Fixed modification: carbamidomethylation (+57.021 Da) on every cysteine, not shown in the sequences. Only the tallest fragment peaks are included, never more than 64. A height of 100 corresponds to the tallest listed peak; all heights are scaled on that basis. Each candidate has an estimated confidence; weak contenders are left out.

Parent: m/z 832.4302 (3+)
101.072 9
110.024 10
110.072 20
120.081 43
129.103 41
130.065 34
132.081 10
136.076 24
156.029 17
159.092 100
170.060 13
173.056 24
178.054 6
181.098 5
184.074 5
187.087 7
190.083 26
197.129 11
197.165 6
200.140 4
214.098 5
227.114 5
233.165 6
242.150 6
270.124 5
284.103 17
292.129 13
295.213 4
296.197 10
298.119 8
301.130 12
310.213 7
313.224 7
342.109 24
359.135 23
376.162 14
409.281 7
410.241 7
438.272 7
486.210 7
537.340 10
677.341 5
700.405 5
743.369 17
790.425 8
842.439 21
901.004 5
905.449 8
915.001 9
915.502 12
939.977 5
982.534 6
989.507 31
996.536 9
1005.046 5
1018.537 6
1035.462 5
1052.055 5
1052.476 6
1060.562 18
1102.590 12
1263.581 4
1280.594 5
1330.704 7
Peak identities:
- 101.072: immonium Q
- 120.081: immonium F
- 136.076: immonium Y
- 159.092: immonium W
- 173.056: y2-NH3
- 190.083: y2
- 200.140: b2
- 292.129: internal-YQ
- 295.213: b3-H2O
- 296.197: b3-NH3
- 301.130: internal-WN
- 313.224: b3
- 359.135: y3-NH3
- 376.162: y3
- 410.241: b4-NH3
- 486.210: y4-H2O
- 743.369: b7
- 842.439: b8
- 915.001: b17++
- 915.502: b17++ isotope
- 989.507: b9
- 996.536: b18++
- 1035.462: y9-NH3
- 1052.055: b19-NH3++
- 1060.562: b19++
- 1102.590: b10
- 1263.581: y11-NH3
- 1280.594: y11
- 1330.704: b12
Top candidate: KALNSNDVFILDLGRTAYQWNG, probability 99%
PTMs: none
Formula: C112H171N31O34
Calculated mass: 2494.2605 Da
Error: +3.3 ppm
Share of listed intensity explained: 58%
Stretches of unproven order: K1-A2, N4-D7, L13-A17, N21-G22

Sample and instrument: Material from Macrostomum lignano was analysed. Recorded for this sample: strain: DV1; material: tail tissue; extract: deglycosylated. The digest was prepared with Lys-N. For these measurements the instrument was Q Exactive and fragmentation was done by HCD.